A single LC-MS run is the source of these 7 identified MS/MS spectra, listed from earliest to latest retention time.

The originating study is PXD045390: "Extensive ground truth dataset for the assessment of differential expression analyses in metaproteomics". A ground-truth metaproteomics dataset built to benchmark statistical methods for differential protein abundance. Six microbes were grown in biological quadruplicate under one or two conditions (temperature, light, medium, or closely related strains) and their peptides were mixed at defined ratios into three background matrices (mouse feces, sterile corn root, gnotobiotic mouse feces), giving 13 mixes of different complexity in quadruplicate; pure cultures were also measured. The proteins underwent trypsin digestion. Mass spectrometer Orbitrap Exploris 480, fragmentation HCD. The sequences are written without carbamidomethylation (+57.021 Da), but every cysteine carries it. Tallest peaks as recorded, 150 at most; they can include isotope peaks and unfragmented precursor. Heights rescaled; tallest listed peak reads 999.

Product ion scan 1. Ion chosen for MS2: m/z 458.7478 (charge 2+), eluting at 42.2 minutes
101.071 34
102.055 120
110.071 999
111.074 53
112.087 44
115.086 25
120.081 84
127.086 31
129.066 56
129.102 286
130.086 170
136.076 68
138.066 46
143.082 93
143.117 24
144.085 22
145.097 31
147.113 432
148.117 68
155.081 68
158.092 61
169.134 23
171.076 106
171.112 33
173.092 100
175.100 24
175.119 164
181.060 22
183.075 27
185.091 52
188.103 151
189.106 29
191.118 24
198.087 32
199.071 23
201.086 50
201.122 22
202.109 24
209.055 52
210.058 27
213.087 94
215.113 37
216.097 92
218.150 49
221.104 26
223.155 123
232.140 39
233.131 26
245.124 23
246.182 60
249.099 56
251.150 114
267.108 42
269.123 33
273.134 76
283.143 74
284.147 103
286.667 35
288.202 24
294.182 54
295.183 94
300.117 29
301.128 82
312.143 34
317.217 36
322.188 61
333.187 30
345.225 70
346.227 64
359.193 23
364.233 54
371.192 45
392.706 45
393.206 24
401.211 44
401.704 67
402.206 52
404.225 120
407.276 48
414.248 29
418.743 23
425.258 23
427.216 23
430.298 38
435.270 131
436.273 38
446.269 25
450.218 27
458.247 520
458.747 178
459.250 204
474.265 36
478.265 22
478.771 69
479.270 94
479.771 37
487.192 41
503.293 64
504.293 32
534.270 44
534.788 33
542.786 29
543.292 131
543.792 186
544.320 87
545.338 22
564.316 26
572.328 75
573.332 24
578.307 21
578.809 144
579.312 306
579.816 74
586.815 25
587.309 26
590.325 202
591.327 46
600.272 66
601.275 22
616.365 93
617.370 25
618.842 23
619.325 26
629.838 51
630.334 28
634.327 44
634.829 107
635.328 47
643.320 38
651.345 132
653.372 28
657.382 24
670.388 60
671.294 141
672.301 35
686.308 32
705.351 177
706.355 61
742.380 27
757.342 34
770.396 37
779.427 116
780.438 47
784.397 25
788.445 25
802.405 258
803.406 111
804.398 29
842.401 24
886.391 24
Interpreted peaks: y1 at 147.113 | y2 at 246.182 | y3 at 317.217 | y4 at 430.298 | y6 at 616.365 | y7 at 779.427 | b2 at 301.128 | b4 at 487.192 | b5 at 600.272 | y1-H2O at 129.102 | y1-NH3 at 130.086 | a2 at 273.134 | precursor++ at 458.747 | int ADLA at 371.192 | H immonium at 110.071 | Y immonium at 136.076 | H immonium M+1 at 111.074 | y1 M+1 at 148.117 | precursor++ M+1 at 459.250 | b5 M+1 at 601.275 | y6 M+1 at 617.370 | y7 M+1 at 780.438
Peptide: HYADLAVK 99%
Mods: none
Calculated mass: 915.4814 Da
Order not fixed by the main ion series: A3-D4
Another precursor seems to contribute: NTAEERPVEIGR (3+), giving y1 at 175.119 | b2 at 216.097 | y2 at 232.140 | y3 at 345.225 | y4 at 474.265 | y5 at 573.332 | y6 at 670.388

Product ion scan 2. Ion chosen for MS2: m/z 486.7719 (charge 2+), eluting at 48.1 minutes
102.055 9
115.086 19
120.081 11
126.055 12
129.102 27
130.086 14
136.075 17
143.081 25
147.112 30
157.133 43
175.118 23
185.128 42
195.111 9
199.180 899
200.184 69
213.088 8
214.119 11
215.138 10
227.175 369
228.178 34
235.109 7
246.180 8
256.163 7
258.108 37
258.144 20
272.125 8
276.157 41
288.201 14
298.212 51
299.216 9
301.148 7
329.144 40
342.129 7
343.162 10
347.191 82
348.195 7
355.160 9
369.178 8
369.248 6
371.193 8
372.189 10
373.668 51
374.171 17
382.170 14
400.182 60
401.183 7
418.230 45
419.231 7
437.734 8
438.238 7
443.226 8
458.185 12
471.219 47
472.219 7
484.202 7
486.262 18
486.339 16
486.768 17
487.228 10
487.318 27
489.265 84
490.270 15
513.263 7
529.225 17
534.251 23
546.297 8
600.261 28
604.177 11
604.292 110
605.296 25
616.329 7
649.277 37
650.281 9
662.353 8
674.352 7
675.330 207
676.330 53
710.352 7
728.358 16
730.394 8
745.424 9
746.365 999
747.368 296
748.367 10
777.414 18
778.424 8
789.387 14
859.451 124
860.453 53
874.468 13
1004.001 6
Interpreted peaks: y1 at 147.112 | y2 at 276.157 | y3 at 347.191 | y4 at 418.230 | y5 at 489.265 | y6 at 604.292 | y7 at 675.330 | y8 at 746.365 | y9 at 859.451 | b2 at 227.175 | b3 at 298.212 | b4 at 369.248 | y1-H2O at 129.102 | y1-NH3 at 130.086 | y2-H2O at 258.144 | y8-H2O at 728.358 | a2 at 199.180 | precursor++ at 486.768 | int AA-CO at 115.086 | int AA at 143.081 | int LA-CO at 157.133 | int LA at 185.128 | int AAA at 214.119 | int LAA at 256.163 | int AAD at 258.108 | int AAE at 272.125 | int AADA at 329.144 | int AAAE at 343.162 | int LAAD at 371.193 | E immonium at 102.055 | a2 M+1 at 200.184 | b2 M+1 at 228.178 | b3 M+1 at 299.216 | y3 M+1 at 348.195 | y4 M+1 at 419.231 | y5 M+1 at 490.270 | y6 M+1 at 605.296 | y7 M+1 at 676.330 | y8 M+1 at 747.368 | y8 M+2 at 748.367 | y9 M+1 at 860.453
Peptide: LLAADAAAEK 99%
Mods: none
Calculated mass: 971.5288 Da
Order not fixed by the main ion series: none

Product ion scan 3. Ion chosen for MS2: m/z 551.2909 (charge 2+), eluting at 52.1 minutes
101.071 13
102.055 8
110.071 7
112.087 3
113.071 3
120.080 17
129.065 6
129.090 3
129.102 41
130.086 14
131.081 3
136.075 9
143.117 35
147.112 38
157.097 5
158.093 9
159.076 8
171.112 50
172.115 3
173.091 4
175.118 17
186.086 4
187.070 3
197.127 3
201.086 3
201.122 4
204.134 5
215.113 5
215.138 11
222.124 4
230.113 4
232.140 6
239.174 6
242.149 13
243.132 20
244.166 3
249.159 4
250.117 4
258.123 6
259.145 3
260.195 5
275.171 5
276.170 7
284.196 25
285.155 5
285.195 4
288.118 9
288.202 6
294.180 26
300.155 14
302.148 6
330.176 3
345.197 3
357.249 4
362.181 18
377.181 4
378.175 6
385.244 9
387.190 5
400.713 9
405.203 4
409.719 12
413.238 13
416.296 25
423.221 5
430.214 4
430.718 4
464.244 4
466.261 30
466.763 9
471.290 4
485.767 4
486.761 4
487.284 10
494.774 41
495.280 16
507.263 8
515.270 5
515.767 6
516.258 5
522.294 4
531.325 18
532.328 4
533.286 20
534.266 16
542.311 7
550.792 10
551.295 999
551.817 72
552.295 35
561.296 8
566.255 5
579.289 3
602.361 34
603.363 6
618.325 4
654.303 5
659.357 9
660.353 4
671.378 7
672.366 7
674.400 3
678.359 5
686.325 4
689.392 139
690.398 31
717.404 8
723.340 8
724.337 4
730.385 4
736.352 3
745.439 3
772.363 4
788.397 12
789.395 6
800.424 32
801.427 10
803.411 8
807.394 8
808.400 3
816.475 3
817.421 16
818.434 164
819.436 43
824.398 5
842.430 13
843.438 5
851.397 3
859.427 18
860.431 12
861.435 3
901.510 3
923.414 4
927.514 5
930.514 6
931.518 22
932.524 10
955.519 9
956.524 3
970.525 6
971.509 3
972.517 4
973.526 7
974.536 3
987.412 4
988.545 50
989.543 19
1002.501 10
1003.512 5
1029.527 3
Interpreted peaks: y1 at 147.112 | y2 at 260.195 | y3 at 357.249 | y4 at 471.290 | y6 at 730.385 | y7 at 817.421 | y9 at 1002.501 | b2 at 157.097 | b3 at 285.155 | y1-NH3 at 130.086 | a2 at 129.102 | Q immonium at 101.071 | y9 M+1 at 1003.512
Peptide: VGQSMQNPLK 90%; alternatively AGLAEHVEFK isolated at M+1 5%
More than one peptide fits the precursor and some of the fragments.
Mods: none
Calculated mass: 1100.5648 Da
Order not fixed by the main ion series: M5-Q6
Another precursor seems to contribute: LGIESADRLK (2+), giving b2 at 171.112 | b3 at 284.196 | b4 at 413.238 | y3 at 416.296 | y4 at 531.325 | y5 at 602.361 | y6 at 689.392 | y7 at 818.434 | b8 at 842.430 | y8 at 931.518 | b9 at 955.519 | y9 at 988.545

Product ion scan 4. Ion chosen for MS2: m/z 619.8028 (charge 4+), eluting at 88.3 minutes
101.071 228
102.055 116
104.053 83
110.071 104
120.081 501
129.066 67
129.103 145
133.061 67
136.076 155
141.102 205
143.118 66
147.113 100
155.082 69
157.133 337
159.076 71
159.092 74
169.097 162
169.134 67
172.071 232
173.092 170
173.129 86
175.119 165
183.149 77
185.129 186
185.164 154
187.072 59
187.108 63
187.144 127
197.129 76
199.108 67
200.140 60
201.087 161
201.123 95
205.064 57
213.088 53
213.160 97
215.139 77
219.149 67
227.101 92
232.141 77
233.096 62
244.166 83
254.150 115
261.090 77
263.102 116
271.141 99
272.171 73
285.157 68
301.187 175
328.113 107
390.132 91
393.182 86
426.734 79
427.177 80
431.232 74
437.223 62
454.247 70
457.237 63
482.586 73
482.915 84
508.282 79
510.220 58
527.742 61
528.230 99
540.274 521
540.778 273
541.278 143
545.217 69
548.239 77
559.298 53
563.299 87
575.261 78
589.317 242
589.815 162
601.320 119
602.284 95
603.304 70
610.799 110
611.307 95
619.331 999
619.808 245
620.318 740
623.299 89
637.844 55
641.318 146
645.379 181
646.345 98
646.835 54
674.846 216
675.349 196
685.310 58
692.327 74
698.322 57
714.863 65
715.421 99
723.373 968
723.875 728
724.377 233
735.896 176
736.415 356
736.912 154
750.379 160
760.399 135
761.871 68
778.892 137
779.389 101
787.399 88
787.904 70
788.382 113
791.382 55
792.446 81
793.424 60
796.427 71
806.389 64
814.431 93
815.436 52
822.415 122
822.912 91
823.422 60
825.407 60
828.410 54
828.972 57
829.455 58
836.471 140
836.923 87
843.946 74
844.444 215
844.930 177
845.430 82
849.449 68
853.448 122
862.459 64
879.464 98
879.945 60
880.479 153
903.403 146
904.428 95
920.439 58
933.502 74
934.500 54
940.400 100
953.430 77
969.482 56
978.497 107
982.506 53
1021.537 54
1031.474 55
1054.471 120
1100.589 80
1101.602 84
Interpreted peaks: y1 at 175.119 | y4 at 559.298 | y6++ at 426.734 | y9++ at 589.317 | y10++ at 646.345 | y10+++ at 431.232 | y11++ at 674.846 | y12++ at 723.373 | y12+++ at 482.586 | y13++ at 787.399 | y14++ at 844.930 | b5 at 540.274 | b6 at 641.318 | b7 at 788.382 | b8 at 903.403 | b9 at 1031.474 | y12-NH3++ at 714.863 | y13-NH3++ at 778.892 | b6-H2O at 623.299 | a2 at 183.149 | precursor++++ at 619.808 | int PDD at 328.113 | int PDDVT at 528.230 | int PLDRH at 619.331 | Q immonium at 101.071 | H immonium at 110.071 | F immonium at 120.081 | W immonium at 159.092 | b5 M+1 at 541.278 | y9++ M+1 at 589.815 | y11++ M+1 at 675.349 | y12++ M+1 at 723.875 | y12++ M+2 at 724.377 | y13-NH3++ M+1 at 779.389 | y13++ M+1 at 787.904 | y14++ M+1 at 845.430
Peptide: LPDDVTFDQPGNPLDRHPTWR 99%
Mods: none
Calculated mass: 2475.1931 Da
Order not fixed by the main ion series: L1-V5, P13-D15, R16-H17, P18-W20

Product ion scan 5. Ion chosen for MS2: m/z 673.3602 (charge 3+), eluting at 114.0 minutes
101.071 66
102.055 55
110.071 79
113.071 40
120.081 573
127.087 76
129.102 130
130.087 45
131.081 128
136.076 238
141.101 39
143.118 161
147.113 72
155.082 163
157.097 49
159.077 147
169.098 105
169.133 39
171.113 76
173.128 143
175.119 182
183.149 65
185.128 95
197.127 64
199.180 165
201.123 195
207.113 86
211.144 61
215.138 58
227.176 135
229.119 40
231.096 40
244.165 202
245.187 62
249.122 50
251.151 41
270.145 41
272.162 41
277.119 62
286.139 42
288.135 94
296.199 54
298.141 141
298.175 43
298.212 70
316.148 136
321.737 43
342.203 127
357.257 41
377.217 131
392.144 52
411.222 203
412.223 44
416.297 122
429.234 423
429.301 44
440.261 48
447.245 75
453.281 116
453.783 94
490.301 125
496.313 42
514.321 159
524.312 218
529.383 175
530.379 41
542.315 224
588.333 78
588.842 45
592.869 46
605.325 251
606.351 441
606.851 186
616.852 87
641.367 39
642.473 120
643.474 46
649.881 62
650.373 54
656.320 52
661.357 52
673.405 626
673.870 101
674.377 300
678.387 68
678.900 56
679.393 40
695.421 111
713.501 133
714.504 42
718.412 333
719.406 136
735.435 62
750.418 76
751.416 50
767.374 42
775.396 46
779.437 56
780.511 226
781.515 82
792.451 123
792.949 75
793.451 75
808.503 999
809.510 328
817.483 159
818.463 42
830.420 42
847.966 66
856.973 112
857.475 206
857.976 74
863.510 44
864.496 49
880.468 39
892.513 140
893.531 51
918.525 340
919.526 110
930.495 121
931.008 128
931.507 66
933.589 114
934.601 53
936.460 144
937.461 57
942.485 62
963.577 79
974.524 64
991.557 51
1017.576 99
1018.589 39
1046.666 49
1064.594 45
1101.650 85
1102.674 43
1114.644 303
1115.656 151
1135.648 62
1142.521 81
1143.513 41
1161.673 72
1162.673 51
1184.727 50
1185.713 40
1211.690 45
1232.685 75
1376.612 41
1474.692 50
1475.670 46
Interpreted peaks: y1 at 175.119 | y3 at 416.297 | y4 at 529.383 | y5 at 642.473 | y5++ at 321.737 | y6 at 713.501 | y6++ at 357.257 | y8 at 933.589 | y9 at 1046.666 | y11++ at 649.881 | y12++ at 678.387 | y14++ at 792.451 | y15++ at 856.973 | y16++ at 930.495 | b2 at 159.077 | b11 at 1142.521 | b13 at 1376.612 | y11-NH3++ at 641.367 | y15-H2O++ at 847.966 | b3-H2O at 288.135 | a2 at 131.081 | int DLG at 286.139 | int ALL at 298.212 | int FED at 392.144 | E immonium at 102.055 | H immonium at 110.071 | F immonium at 120.081 | Y immonium at 136.076 | y5 M+1 at 643.474 | y6 M+1 at 714.504 | y14++ M+1 at 792.949 | y14++ M+2 at 793.451 | y15++ M+1 at 857.475 | y15++ M+2 at 857.976
Peptide: ASFEDLGHDLGYALLLKR 99%
Mods: none
Calculated mass: 2017.0633 Da
Order not fixed by the main ion series: A1-S2, D5-L6, H8-D9, L16-K17
Another precursor seems to contribute: SLIRPGALPPVTVLDITTR (3+), giving b2 at 201.123 | y3 at 377.217 | y4 at 490.301 | y5 at 605.325 | b7 at 695.421 | y6 at 718.412 | b8 at 808.503 | y7 at 817.483 | y8 at 918.525 | y10 at 1114.644

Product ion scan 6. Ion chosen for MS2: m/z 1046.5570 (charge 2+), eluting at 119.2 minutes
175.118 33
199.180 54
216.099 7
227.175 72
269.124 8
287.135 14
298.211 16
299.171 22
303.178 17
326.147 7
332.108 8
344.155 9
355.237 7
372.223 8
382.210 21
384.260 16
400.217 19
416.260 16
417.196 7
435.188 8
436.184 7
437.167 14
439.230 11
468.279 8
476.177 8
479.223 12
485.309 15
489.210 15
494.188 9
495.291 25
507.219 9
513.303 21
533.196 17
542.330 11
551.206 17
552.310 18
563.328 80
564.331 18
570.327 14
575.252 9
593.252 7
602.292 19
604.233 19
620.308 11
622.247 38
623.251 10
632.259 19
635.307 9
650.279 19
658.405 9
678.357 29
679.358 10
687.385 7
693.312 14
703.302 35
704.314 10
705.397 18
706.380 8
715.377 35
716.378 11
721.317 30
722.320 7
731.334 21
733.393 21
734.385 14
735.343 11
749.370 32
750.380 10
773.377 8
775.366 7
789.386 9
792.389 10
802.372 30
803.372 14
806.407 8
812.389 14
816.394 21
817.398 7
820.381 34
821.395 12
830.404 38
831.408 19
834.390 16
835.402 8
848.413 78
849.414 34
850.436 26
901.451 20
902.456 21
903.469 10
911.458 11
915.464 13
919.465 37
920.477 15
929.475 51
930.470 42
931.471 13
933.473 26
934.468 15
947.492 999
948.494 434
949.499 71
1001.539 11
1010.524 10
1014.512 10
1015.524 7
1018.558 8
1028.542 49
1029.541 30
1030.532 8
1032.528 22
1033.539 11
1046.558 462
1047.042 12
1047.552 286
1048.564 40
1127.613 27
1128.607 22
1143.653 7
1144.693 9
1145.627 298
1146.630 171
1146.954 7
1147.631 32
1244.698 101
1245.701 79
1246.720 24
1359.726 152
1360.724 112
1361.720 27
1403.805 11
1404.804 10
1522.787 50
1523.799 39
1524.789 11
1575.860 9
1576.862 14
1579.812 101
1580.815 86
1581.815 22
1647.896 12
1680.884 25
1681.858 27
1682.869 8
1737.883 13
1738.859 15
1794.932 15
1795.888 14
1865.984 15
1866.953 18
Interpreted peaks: y1 at 175.118 | y2 at 303.178 | y3 at 416.260 | y4 at 563.328 | y5 at 678.357 | y7 at 850.436 | y11 at 1244.698 | y12 at 1359.726 | y13 at 1522.787 | y14 at 1579.812 | y15 at 1680.884 | y16 at 1737.883 | y17 at 1794.932 | y18++ at 933.473 | b2 at 227.175 | b3 at 298.211 | b4 at 355.237 | b6 at 513.303 | b7 at 570.327 | b8 at 733.393 | b9 at 848.413 | b10 at 947.492 | b12 at 1145.627 | b6-H2O at 495.291 | b7-H2O at 552.310 | b8-H2O at 715.377 | b9-H2O at 830.404 | b10-H2O at 929.475 | b11-H2O at 1028.542 | b12-H2O at 1127.613 | a2 at 199.180 | a6 at 485.309 | a7 at 542.330 | a8 at 705.397 | precursor++ at 1046.558 | int GGT at 216.099 | int AGGT at 287.135 | int LAGG at 299.171 | int GYDV at 435.188 | int TGYD at 437.167 | y4 M+1 at 564.331 | y5 M+1 at 679.358 | b8-H2O M+1 at 716.378 | b9-H2O M+1 at 831.408 | b9 M+1 at 849.414 | b10 M+1 at 948.494 | b10 M+2 at 949.499 | b11-H2O M+1 at 1029.541 | b12-H2O M+1 at 1128.607 | b12 M+1 at 1146.630 | b12 M+2 at 1147.631 | y11 M+1 at 1245.701 | y12 M+1 at 1360.724 | y12 M+2 at 1361.720 | y13 M+1 at 1523.799 | y14 M+1 at 1580.815 | y14 M+2 at 1581.815
Peptide: LLAGGTGYDVVVPTADFLQR 99%
Mods: none
Calculated mass: 2091.1001 Da
Order not fixed by the main ion series: T14-A15

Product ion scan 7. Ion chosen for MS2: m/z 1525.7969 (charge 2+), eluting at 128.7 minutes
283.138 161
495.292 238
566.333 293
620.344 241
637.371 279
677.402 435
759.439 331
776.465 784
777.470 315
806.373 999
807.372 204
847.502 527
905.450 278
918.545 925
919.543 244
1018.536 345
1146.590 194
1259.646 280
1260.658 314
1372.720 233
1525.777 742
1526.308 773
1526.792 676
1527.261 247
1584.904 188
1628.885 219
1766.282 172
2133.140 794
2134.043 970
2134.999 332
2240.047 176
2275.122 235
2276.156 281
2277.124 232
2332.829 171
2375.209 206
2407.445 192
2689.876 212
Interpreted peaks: y8 at 806.373 | y9 at 905.450 | y10 at 1018.536 | y11 at 1146.590 | y16 at 1628.885 | y22 at 2275.122 | b7 at 677.402 | b8 at 776.465 | b9 at 847.502 | b10 at 918.545 | b13 at 1259.646 | b8-NH3 at 759.439 | int PAN at 283.138 | int PANLV at 495.292 | int PANLVA at 566.333 | b8 M+1 at 777.470 | y8 M+1 at 807.372 | b10 M+1 at 919.543 | b13 M+1 at 1260.658
Peptide: APLPANLVAAPEDYGQALLQLVGSANQSSR 90%
Mods: none
Calculated mass: 3049.5833 Da
Order not fixed by the main ion series: A1-L7, P11-D13, G15-L19, G23-R30